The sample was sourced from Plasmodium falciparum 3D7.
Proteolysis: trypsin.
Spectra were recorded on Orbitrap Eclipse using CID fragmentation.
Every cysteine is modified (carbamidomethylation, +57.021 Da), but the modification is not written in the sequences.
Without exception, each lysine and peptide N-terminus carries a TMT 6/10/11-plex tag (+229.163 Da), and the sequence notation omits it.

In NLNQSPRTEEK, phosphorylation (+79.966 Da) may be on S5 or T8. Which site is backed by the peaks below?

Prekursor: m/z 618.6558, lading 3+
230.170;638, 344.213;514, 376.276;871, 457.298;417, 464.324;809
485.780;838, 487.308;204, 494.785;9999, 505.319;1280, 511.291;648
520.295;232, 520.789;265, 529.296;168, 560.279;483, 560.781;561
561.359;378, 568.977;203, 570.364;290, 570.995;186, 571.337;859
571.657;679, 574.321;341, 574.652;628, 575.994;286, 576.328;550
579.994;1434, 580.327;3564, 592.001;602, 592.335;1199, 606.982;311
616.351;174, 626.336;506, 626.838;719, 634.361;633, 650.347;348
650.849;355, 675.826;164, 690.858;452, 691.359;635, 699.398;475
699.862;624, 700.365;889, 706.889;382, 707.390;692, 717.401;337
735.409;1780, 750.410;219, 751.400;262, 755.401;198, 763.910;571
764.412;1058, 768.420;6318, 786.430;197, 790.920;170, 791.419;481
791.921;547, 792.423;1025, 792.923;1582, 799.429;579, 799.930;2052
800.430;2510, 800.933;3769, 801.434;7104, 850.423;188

The ions y(6)(2+) at 494.785, b(7)(2+) at 560.279 and y(4) at 735.409 fit S5 and not T8. The answer is S5, corresponding to NLNQS(ph)PRTEEK.

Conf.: high, 99%
Peak identities:
mz,ion
494.785,y(6)(2+)
768.420,b(5)-H3PO4
735.409,y(4)
505.319,y(2)
376.276,y(1)
571.337,b(3)
485.780,y(6)-H2O(2+)
626.838,b(9)-H3PO4(2+) 13C
511.291,b(7)-H3PO4(2+)
230.170,intact tag
691.359,b(10)-H3PO4(2+) 13C
634.361,y(3)
560.781,b(7)(2+) 13C
344.213,b(1)
626.336,b(9)-H3PO4(2+)
560.279,b(7)(2+)
699.398,b(4)
690.858,b(10)-H3PO4(2+)
457.298,b(2)
706.889,y(10)-H3PO4(2+)
650.849,y(9)-H3PO4(2+) 13C
650.347,y(9)-H3PO4(2+)
717.401,y(4)-H2O
487.308,y(2)-H2O
616.351,y(3)-H2O
529.296,y(7)-H3PO4(2+)